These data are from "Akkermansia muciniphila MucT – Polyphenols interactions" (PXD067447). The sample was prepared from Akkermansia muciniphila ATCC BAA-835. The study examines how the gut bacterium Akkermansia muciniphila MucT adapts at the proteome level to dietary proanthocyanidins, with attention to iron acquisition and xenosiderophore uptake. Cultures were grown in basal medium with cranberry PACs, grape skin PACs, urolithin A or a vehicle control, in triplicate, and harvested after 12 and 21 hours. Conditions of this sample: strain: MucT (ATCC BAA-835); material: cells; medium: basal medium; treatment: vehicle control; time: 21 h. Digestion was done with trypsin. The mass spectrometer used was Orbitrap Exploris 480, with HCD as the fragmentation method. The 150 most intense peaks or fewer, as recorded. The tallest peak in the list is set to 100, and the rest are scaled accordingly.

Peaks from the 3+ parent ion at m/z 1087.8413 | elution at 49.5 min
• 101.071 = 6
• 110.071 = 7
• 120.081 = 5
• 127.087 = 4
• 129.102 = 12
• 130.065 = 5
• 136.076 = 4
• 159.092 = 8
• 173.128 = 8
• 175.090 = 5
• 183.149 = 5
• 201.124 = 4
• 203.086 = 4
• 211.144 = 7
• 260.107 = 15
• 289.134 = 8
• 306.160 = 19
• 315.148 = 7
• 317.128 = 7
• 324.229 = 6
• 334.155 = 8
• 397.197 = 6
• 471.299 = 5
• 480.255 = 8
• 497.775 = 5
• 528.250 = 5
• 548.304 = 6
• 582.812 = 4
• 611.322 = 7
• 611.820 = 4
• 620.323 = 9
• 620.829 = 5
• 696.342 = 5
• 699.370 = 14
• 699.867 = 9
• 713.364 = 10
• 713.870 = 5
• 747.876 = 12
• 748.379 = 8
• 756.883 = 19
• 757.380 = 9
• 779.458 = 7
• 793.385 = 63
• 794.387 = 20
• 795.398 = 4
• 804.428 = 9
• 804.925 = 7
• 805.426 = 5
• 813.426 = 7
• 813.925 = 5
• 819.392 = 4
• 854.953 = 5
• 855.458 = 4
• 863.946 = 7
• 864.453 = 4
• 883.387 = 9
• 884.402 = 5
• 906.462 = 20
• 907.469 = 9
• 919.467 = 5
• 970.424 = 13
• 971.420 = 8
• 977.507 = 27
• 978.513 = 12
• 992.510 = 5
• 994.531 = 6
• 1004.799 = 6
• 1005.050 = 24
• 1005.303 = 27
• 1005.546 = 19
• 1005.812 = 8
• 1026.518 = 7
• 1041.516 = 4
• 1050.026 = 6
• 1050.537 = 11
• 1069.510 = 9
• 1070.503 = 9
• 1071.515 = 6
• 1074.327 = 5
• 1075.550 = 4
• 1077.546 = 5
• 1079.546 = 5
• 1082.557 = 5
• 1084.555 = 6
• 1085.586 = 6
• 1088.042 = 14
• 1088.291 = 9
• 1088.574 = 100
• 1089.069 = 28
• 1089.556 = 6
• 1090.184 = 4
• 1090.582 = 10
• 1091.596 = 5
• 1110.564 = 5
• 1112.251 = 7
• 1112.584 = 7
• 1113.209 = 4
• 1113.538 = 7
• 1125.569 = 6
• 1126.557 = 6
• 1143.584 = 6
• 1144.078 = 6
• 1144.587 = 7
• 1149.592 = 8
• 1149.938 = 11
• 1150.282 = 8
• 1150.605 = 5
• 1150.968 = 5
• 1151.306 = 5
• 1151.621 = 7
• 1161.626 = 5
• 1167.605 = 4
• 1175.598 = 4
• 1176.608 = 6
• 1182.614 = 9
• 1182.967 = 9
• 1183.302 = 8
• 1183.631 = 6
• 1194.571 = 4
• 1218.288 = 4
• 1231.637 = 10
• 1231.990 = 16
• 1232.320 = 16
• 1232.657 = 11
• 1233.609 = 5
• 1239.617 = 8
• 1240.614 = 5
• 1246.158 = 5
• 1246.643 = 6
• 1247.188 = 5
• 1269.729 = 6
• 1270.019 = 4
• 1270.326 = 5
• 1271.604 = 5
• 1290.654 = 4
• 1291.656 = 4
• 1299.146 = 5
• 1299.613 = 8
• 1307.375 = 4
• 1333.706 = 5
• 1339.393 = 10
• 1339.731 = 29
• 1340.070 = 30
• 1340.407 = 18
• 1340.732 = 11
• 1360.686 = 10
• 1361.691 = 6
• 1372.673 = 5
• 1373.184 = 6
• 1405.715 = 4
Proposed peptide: AMGMQFMDDAIWQKLQQGIVSPEEAYM(+15.99)K 90%
Chemical formula: C143H221N35O44S4 | Theoretical neutral mass: 3260.5014 Da | Neutral mass: 3260.502 Da | Order taken from the database: A1-M2, M4-D8, D9-A10, I11-Q17, G18-I19, P22-E24, A25-K28
Assignments: 260.107 [b3], 970.424 [y8], 129.102 [y1-18], 883.387 [y7], 1069.510 [y9], 1239.617 [y11], 159.092 [imm. W], 971.420 [y8 13C], 101.071 [imm. Q], 528.250 [y4], 175.090 [a2], 120.081 [imm. F], 1240.614 [y11 13C], 1082.557 [y18^2+], 819.392 [y7-64], 1175.598 [y20^2+], 136.076 [imm. Y], 203.086 [b2]